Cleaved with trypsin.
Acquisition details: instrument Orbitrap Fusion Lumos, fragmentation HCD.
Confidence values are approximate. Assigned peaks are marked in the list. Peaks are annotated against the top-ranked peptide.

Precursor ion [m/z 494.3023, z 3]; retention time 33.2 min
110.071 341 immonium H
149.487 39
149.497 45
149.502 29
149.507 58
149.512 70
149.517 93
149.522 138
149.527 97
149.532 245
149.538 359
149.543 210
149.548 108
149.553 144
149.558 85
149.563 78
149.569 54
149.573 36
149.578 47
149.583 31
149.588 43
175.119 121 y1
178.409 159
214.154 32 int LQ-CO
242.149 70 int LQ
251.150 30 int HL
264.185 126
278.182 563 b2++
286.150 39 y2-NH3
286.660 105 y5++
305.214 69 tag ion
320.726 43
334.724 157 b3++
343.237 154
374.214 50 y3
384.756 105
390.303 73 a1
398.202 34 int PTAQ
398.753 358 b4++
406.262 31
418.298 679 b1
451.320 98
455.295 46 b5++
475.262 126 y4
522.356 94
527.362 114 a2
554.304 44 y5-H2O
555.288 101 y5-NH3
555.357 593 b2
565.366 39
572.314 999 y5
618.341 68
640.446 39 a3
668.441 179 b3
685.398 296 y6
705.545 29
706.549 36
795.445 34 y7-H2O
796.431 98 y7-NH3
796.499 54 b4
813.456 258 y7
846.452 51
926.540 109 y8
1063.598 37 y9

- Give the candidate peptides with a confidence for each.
  (tmtpro)-LHLQLPTAQR, high, 99%

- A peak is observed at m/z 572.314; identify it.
  m/z 572.314, ion y5, the last 5 residues (PTAQR), charge 1+.

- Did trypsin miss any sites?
  Zero missed sites.

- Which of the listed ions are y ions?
  y1, y3, y4, y5, y6, y7, y8 and y9.